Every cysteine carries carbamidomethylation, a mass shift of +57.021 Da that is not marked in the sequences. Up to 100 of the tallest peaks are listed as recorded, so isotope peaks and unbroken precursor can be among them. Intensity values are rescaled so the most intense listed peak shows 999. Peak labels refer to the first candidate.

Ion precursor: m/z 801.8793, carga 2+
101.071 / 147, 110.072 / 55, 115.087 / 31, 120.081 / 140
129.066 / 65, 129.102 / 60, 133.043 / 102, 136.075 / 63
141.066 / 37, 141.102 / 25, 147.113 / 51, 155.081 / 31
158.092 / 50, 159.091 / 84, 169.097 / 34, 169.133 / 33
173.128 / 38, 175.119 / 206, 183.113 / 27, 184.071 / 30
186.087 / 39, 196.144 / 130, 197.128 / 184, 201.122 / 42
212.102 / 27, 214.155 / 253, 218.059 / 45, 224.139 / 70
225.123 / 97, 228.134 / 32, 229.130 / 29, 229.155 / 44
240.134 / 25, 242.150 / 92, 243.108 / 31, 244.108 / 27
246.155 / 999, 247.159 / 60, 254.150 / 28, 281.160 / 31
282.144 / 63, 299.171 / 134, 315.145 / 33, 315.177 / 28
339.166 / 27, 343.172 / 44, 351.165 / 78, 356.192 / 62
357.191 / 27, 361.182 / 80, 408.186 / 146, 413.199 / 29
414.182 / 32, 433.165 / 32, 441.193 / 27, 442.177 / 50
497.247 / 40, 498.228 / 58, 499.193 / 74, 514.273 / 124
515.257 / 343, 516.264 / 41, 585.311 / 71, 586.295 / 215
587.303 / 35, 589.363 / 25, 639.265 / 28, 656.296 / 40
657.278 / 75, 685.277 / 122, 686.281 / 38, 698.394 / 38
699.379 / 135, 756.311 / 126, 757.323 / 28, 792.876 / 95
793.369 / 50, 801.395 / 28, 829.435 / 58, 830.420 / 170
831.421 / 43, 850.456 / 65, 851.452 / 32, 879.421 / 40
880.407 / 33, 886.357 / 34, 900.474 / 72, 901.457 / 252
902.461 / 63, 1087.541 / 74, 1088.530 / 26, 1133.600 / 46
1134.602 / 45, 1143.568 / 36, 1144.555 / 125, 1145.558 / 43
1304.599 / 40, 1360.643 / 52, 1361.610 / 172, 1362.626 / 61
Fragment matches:
- a1, 101.071
- imm(C(cam)), 133.043
- internal AP-CO, 141.102
- internal PG, 155.081
- y1-NH3, 158.092
- imm(W), 159.091
- internal AP, 169.097
- y1, 175.119
- a2, 214.155
- internal GC, 218.059
- b2-H2O, 224.139
- b2-NH3, 225.123
- y2-NH3, 229.130
- b2, 242.150
- internal GW, 244.108
- y2, 246.155
- y2 13C, 247.159
- b3-H2O, 281.160
- b3-NH3, 282.144
- b3, 299.171
- internal GWA, 315.145
- y3-H2O, 343.172
- y3, 361.182
- b4-H2O, 441.193
- b4-NH3, 442.177
- y5-NH3, 498.228
- b5-NH3, 499.193
- y5, 515.257
- y5 13C, 516.264
- y6, 586.295
- y6 13C, 587.303
- b6-NH3, 685.277
- b6-NH3 13C, 686.281
- y7, 699.379
- b7-NH3, 756.311
- prec-H2O 2+, 792.876
- y8, 830.420
- y8 13C, 831.421
- y9, 901.457
- y9 13C, 902.461
- y10, 1087.541
- y11, 1144.555
- y11 13C, 1145.558
- y12, 1304.599
- y13, 1361.610
Matches: {"QLGCGWAMLAPGN[+0.9840]AR": "firm"}
PTMs: deamidation on N13
Molecular formula: C68H107N21O20S2
Precursor error: -0.1 ppm
Explained intensity: 64%
Bond coverage: 12 of 14
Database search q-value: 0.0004
Source protein: Scavenger receptor cysteine-rich domain-containing protein DMBT1 (DMBT1, Q9UGM3)
Location: 534-548
Protein's organism: Homo sapiens
Observed mass: 1601.744 Da
Stretches of unproven order: Q1-L2, P11-G12

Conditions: The study's record names Mycobacterium tuberculosis and Homo sapiens. Recorded for this sample: extract: FASP tryptic digest. The digest was prepared with trypsin. Run on Q Exactive, fragmented with HCD.